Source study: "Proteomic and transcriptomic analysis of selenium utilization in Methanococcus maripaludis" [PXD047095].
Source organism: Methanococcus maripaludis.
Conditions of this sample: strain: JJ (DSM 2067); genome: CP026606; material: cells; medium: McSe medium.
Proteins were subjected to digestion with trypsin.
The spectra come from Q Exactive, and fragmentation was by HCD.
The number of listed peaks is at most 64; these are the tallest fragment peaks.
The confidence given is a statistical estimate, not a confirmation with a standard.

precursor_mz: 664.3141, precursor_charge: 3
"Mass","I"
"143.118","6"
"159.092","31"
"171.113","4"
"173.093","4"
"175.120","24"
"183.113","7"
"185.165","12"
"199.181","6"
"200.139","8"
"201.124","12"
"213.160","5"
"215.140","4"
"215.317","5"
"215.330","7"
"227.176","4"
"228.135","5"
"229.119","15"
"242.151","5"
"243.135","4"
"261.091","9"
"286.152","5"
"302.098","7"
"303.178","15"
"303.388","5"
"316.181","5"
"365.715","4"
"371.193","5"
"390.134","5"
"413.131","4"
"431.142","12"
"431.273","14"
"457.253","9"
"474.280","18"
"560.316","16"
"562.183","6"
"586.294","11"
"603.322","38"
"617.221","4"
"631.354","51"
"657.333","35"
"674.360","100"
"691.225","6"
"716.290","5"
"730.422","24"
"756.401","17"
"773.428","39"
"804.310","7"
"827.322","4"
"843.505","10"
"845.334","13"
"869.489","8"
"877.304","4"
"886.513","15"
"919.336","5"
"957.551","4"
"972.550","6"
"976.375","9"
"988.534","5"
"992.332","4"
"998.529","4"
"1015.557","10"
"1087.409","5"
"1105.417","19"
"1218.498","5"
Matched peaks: 175.120 y1 +R; 303.178 y2 +Q; 474.280 y3 +K(carb); 603.322 y4 +E; 674.360 y5 +A; 773.428 y6 +V; 886.513 y7 +L; 1015.557 y8 +E; 229.119 b2 +ID; 716.290 b6; 845.334 b7 +E; 976.375 b8 +M; 1105.417 b9 +E; 1218.498 b10 +L; 286.152 y2-NH3; 457.253 y3-NH3; 586.294 y4-NH3; 657.333 y5-NH3; 756.401 y6-NH3; 869.489 y7-NH3; 998.529 y8-NH3; 827.322 b7-H2O; 1087.409 b9-H2O; 201.124 a2; 143.118 VA-CO internal; 171.113 VA internal; 185.165 LV-CO internal; 213.160 LV internal; 215.140 EL-CO internal; 243.135 EL internal; 261.091 EM internal; 302.098 DGE internal; 390.134 EEM internal; 431.142 DGEE internal; 159.092 imm. W
Call: IDWDGEEMELVAEK(carb)QR
Assignment confidence: 0.90
Calculated mass: 1989.9102 Da
Matched intensity: 69%
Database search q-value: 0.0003
Stretches of unproven order: I1-D2, W3-E6